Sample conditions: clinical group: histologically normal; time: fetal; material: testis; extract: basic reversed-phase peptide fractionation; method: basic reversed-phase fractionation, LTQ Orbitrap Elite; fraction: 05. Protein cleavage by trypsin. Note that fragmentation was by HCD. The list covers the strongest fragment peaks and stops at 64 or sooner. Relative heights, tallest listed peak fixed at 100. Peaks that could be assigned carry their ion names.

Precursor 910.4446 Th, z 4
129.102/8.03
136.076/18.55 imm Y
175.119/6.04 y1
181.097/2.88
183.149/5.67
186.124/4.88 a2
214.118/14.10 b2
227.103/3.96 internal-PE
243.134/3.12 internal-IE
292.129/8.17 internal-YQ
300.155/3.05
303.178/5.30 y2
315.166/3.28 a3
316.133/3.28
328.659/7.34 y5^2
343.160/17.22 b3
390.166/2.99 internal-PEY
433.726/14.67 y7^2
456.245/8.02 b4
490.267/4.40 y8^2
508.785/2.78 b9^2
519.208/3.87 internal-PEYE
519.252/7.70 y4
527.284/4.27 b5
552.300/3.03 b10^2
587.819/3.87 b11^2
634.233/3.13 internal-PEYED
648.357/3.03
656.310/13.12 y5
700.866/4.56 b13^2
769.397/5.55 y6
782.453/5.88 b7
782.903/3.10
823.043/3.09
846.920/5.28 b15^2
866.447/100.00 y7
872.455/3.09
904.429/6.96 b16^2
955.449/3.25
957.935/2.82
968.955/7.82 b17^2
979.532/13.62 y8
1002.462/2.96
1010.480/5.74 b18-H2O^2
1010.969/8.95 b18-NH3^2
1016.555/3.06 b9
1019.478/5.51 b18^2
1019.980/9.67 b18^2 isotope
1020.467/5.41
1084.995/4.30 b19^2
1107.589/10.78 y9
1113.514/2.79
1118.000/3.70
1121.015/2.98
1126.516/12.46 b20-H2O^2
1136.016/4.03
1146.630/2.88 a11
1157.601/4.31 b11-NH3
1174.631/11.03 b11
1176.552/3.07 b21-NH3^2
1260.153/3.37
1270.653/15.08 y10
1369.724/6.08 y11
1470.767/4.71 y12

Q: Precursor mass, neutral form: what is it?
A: 3637.749 Da, i.e. (m/z − 1.00728) × 4.

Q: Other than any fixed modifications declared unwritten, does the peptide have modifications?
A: Yes. Modification(s): carbamylation on the N-terminus.

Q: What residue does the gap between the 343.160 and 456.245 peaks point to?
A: gap=113.085; residue=leucine or isoleucine (L/I); residue mass=113.084

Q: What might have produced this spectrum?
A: [Carbamyl]-GIELAVRPHSAPEYEDETMTVYQIPIHSEQR
Assignment confidence: confident, 99%
Competing matches: nothing close

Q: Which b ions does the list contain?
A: b2, b3, b4, b5, b7, b9, b10, b11, b13, b15, b16, b17, b18 and b19.

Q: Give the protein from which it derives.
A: Zinc phosphodiesterase ELAC protein 2 (ELAC2, Q9BQ52), residues 160 to 190.

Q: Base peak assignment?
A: The peak at m/z 866.447 is y7: the last 7 residues (PIHSEQR), charge 1+.